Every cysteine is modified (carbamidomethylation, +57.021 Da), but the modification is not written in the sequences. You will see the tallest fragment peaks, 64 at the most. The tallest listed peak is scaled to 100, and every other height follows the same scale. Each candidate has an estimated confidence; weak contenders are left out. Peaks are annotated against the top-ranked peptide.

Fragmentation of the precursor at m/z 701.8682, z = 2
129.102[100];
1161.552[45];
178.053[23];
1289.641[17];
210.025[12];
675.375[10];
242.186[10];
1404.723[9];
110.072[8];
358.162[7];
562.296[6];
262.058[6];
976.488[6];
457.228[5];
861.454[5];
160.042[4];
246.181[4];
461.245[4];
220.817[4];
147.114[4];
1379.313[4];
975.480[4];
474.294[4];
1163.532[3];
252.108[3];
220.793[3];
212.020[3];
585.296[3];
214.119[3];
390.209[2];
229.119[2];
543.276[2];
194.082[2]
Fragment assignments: y11 (1161.552), y12 (1289.641), y6 (675.375), b2 (242.186), y5 (562.296), y4 (461.245), y9 (975.480), y3 (390.209), b5 (543.276)
Possible peptides:
1. IKGEDGQLTANTR	almost certain
Precursor mass error: +0.5 ppm | Cleavages seen: 8 of 12 | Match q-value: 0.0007 | Residues whose order the peaks leave open: G3-E4, G6-Q7, N11-R13

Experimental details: Enzyme used for proteolysis: trypsin. These spectra were measured on Orbitrap Fusion. The peak lists were processed by MaxQuant, which moves fragments of known charge to their 1+ m/z.